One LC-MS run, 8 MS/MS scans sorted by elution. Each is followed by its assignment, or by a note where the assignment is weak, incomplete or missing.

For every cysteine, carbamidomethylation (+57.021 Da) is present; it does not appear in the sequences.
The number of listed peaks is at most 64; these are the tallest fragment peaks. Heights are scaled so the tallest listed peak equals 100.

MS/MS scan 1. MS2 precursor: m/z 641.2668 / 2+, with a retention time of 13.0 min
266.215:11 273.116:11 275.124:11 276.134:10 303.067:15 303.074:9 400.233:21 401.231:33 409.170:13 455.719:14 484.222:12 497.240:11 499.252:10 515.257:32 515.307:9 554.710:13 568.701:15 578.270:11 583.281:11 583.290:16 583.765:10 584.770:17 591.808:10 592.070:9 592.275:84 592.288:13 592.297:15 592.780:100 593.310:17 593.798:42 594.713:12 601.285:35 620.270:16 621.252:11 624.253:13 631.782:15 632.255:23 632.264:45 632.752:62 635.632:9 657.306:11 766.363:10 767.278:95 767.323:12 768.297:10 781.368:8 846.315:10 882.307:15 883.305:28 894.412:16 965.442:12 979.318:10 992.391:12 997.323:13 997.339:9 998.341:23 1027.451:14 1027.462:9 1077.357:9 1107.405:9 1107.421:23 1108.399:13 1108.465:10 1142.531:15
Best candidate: RKDDSY(+79.97)FDR
Confidence: probable
Lower-ranked matches: RKDDS(+79.97)YFDR, outside chance
Same sequence; the site is what is uncertain.
Assigned peaks (first sequence): [(592.780, "p-H3PO4^2 iso1"), (767.278, "y5"), (592.275, "p-H3PO4^2"), (632.752, "p-NH3^2"), (632.264, "p-H2O^2"), (515.257, "b4"), (1107.421, "b8"), (400.233, "b3"), (882.307, "y6"), (554.710, "y8-NH3^2"), (1108.399, "y8-NH3"), (997.323, "y7"), (992.391, "b7"), (273.116, "y2-NH3"), (497.240, "b4-H2O"), (979.318, "y7-H2O")]

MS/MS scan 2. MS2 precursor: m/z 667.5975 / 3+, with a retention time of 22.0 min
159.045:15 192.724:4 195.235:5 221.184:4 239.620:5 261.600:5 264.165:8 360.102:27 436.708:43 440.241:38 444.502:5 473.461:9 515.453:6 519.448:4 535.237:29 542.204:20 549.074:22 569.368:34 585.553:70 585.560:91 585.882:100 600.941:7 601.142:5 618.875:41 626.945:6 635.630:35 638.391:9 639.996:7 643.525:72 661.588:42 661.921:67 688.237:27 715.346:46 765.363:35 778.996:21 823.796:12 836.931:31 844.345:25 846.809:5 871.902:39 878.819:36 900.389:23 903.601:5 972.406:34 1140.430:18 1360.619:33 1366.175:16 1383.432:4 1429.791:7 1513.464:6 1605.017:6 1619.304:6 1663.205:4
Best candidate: VFHTEDDQY(+79.97)CWQHR
Confidence: probable
Assigned peaks: [(585.553, "y12^3"), (661.921, "p-NH3^3"), (661.588, "p-H2O^3"), (440.241, "y3"), (972.406, "b8"), (688.237, "b10^2"), (844.345, "b7"), (1140.430, "y7-NH3")]

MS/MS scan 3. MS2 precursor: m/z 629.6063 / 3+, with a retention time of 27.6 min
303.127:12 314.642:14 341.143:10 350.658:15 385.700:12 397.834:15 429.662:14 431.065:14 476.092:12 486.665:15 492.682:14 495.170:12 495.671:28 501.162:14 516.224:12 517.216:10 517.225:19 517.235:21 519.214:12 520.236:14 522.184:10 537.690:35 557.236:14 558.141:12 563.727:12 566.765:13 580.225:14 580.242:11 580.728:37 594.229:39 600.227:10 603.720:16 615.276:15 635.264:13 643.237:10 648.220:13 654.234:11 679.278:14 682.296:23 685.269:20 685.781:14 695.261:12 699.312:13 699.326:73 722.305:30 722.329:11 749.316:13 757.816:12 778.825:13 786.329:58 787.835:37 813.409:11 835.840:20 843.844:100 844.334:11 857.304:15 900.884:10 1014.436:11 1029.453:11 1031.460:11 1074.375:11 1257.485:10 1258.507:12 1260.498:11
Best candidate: SLDGASVNENHEIY(+79.97)MK
Confidence: probable
Assigned peaks: [(843.844, "y14^2"), (786.329, "y13^2"), (722.305, "y11^2"), (749.316, "y12-NH3^2"), (563.727, "y8-NH3^2"), (757.816, "y12^2"), (1257.485, "y9")]

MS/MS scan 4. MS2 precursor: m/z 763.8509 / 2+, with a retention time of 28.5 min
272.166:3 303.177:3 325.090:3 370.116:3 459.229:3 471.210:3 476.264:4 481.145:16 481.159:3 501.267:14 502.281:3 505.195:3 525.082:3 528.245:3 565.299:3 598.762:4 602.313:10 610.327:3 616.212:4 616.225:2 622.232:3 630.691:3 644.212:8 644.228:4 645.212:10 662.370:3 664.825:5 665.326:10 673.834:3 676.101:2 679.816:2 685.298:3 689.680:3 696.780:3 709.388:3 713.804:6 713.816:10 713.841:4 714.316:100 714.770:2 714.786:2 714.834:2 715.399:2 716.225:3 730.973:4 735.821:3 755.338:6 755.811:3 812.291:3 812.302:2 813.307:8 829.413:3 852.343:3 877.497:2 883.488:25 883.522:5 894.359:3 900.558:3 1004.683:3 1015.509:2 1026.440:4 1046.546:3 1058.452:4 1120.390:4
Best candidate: HEEEATDITPAADK
Confidence: uncertain
Assigned peaks: [(501.267, "y5"), (602.313, "y6"), (755.338, "p-NH3^2"), (1026.440, "b9"), (715.399, "y7"), (812.302, "b7")]

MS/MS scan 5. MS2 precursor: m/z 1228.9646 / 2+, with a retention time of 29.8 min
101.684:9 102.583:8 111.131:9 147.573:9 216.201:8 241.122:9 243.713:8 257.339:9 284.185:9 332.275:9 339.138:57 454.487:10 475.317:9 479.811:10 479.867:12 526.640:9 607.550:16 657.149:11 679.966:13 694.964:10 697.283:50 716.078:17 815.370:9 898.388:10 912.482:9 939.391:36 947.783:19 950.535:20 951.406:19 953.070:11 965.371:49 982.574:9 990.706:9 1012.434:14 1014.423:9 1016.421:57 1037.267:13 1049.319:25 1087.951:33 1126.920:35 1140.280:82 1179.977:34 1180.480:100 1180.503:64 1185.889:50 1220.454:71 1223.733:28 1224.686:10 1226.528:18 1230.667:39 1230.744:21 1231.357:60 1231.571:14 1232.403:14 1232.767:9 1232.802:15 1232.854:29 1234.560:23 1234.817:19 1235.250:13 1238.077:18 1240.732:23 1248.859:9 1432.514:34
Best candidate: SMDSYLNQSYGMDNHS(+79.97)GGGGGSR
Confidence: uncertain
Lower-ranked matches: SMDSYLNQSYGMDNHSGGGGGS(+79.97)R, outside chance
Same sequence; the site is what is uncertain.
Assigned peaks (first sequence): [(1220.454, "p-NH3^2"), (697.283, "b6"), (965.371, "y10"), (939.391, "b8"), (1179.977, "p-H3PO4^2")]

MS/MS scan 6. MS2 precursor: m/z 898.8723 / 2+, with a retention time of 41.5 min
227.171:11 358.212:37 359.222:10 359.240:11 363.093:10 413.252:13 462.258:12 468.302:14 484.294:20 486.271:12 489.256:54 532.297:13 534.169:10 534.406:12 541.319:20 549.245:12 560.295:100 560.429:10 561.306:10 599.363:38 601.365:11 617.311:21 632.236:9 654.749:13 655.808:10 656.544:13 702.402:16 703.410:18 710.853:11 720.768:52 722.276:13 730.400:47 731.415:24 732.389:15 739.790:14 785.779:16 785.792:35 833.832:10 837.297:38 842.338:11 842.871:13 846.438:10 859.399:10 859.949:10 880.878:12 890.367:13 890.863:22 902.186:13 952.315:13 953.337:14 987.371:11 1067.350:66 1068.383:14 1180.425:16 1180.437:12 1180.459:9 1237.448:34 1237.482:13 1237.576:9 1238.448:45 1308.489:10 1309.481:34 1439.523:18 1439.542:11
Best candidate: LLMMAGIDDCY(+79.97)TSAR
Confidence: secure
Assigned peaks: [(560.295, "b5"), (1067.350, "y8"), (489.256, "b4"), (730.400, "b7"), (1238.448, "y10 iso1"), (837.297, "y6"), (358.212, "b3"), (785.792, "y13^2"), (1237.448, "y10"), (890.863, "p-NH3^2 iso1"), (617.311, "b6"), (702.402, "a7"), (890.367, "p-NH3^2"), (952.315, "y7"), (654.749, "y11^2"), (532.297, "a5"), (1180.437, "y9"), (842.338, "y14^2"), (1439.542, "y12"), (833.832, "y14-NH3^2"), (534.169, "y8^2"), (1308.489, "y11")]

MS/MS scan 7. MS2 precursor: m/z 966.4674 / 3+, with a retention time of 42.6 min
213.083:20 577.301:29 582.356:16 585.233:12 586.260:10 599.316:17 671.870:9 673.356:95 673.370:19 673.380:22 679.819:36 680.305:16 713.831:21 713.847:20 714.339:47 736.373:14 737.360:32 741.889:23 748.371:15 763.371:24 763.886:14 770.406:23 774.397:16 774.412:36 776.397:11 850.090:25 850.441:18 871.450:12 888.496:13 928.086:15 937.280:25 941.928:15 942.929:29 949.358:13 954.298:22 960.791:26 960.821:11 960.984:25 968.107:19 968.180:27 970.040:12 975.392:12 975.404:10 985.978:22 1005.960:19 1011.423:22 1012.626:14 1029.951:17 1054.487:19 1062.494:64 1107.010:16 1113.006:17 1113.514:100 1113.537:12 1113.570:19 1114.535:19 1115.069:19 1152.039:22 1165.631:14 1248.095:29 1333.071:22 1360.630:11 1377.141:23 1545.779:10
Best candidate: KKPEDSPSDDDVLIVY(+79.97)ELTPTAEQK
Confidence: probable
Assigned peaks: [(673.356, "y6"), (1062.494, "b18^2"), (679.819, "y11^2"), (960.791, "p-NH3^3"), (713.831, "b13^2"), (1005.960, "b17^2"), (1113.006, "b19^2"), (774.397, "y7"), (1107.010, "y19^2"), (585.233, "internal IVY(+79.97)E")]

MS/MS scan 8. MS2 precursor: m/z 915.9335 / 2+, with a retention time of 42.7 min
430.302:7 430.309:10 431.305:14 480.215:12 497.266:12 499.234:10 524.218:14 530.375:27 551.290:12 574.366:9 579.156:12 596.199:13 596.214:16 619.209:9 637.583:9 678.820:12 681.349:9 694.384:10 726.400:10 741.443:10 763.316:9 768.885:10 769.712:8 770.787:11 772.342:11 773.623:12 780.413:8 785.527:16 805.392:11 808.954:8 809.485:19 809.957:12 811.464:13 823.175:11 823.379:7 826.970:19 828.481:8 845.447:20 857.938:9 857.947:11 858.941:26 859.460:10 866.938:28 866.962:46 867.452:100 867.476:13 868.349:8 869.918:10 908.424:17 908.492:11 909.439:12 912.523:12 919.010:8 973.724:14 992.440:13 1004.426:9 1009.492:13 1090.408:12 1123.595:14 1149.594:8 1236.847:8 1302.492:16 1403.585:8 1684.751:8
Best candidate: AKNS(+79.97)DLLT(+79.97)SPDVGLLK
Confidence: favoured
Lower-ranked matches: AKNS(+79.97)DLLTS(+79.97)PDVGLLK, outside chance
Same sequence; the site is what is uncertain.
Assigned peaks (first sequence): [(866.938, "p-H3PO4^2"), (596.214, "b5"), (1302.492, "b11"), (811.464, "y8-NH3"), (1009.492, "y9"), (992.440, "b9-H3PO4"), (1090.408, "b9"), (741.443, "y7"), (828.481, "y8"), (1684.751, "b15"), (430.302, "y4")]

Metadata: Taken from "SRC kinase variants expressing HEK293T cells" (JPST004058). Taxonomy: Homo sapiens. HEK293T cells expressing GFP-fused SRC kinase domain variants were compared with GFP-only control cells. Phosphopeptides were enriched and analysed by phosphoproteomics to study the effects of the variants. Sample details: strain: HEK293T; material: cell lysate; extract: TiO2 phosphopeptide enrichment. Digestion of the proteins employed trypsin.